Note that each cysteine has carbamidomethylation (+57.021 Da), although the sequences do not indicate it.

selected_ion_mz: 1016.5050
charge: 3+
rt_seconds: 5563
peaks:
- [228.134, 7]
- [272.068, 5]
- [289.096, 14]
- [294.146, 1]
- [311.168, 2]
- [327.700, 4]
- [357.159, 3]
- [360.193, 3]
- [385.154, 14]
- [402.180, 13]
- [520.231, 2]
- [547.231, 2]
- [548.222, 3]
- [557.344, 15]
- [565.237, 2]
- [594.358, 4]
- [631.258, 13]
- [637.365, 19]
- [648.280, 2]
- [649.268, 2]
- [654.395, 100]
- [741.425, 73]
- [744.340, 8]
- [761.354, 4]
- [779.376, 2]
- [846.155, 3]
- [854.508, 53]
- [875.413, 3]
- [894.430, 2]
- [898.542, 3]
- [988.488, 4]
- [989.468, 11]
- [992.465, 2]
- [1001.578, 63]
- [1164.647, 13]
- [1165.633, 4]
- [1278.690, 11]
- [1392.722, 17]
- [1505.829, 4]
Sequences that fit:
1. QCLYTINIGSNDYLNNYFLSPPTLAR: high
Calculated mass: 3046.4859 Da
Bonds covered: 13 of 25
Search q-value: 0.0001
Precursor neutral mass: 3046.493 Da
Order taken from the database: Q1-C2, T5-I6, N7-Y13, P22-R26
Explained peaks:
m/z 228.134: int IN
m/z 272.068: b2-NH3
m/z 289.096: b2
m/z 327.700: y6++
m/z 385.154: b3-NH3
m/z 402.180: b3
m/z 547.231: b4-H2O
m/z 548.222: b4-NH3
m/z 557.344: y5
m/z 565.237: b4
m/z 637.365: y6-NH3
m/z 648.280: b5-H2O
m/z 649.268: b5-NH3
m/z 654.395: y6
m/z 741.425: y7
m/z 761.354: b6-H2O
m/z 779.376: b6
m/z 854.508: y8
m/z 875.413: b7-H2O
m/z 988.488: b8-H2O
m/z 989.468: b8-NH3
m/z 1001.578: y9
m/z 1164.647: y10
m/z 1278.690: y11
m/z 1392.722: y12
m/z 1505.829: y13

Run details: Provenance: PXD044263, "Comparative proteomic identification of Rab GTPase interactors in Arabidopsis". Species: Arabidopsis thaliana. Recorded for this sample: strain: Col-0; material: roots; treatment: naphthyl acetic acid; dose: 5 µM; time: 3 days after treatment (17 days growth); medium: 0.3x Murashige and Skoog, 1% sucrose, liquid; extract: anti-GFP co-immunoprecipitation of crosslinked microsomes. Cleaved with trypsin. Spectrometer: Q Exactive.